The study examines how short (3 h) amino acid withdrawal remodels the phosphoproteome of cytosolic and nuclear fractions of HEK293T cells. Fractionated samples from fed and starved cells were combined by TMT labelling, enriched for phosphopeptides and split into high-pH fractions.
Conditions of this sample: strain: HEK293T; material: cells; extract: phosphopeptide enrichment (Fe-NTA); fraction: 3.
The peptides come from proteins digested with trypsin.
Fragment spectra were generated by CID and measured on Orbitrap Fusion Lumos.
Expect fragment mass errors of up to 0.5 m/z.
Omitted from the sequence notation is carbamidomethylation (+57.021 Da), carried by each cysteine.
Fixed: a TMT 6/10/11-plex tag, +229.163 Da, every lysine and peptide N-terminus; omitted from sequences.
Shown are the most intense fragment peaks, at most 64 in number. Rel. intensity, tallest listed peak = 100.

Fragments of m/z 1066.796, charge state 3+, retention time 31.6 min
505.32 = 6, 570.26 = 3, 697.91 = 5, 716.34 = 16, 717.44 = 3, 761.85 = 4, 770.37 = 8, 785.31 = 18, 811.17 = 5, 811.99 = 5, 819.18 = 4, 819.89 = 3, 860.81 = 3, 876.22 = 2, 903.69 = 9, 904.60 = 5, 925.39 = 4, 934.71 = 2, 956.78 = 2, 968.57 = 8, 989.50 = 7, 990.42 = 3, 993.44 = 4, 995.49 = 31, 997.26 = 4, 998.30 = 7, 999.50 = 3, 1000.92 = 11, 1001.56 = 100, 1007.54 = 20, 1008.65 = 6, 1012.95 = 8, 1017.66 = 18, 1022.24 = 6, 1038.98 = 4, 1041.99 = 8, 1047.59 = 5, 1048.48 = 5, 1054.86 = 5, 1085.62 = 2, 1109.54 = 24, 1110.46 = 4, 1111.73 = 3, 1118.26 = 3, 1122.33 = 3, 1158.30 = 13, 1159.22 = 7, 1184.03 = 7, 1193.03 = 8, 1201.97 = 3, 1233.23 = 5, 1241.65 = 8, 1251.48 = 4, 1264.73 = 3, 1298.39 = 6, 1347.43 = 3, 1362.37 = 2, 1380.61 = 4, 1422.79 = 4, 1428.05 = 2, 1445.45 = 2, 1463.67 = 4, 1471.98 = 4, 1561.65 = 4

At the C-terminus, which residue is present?
Lysine, i.e. K.

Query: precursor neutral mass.
M = (m/z − 1.00728) × 3 = 3197.366 Da.

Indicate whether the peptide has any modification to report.
Yes, modified as follows: phosphorylation on S6 and phosphorylation on T12.

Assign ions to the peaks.
505.32 -> y2; 1007.54 -> y6; 1251.48 -> y8; 1380.61 -> y9; 1561.65 -> y10; 1158.30 -> y15++; 1428.05 -> y20++; 716.34 -> b5; 761.85 -> b10++; 1038.98 -> b14++; 989.50 -> y6-H2O; 1463.67 -> y10-H3PO4; 1109.54 -> y15-H3PO4++; 1193.03 -> y16-H3PO4++; 785.31 -> b6-H3PO4; 770.37 -> b11-H3PO4++; 925.39 -> b13-H3PO4++; 1047.59 -> b15-H3PO4++; 717.44 -> b5 13C; 1008.65 -> y6 13C

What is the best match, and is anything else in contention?
NGSLDS[Phospho]PGKQDT[Phospho]EEDEEEDEK, probability 0.98

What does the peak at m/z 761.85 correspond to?
m/z 761.85 corresponds to b10++, i.e. the first 10 residues (NGSLDSPGKQ), charge 2+.

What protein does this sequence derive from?
Nuclear migration protein nudC (NUDC, Q9Y266), residues 134 to 154.

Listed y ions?
y2, y6, y8, y9, y10, y15 and y20.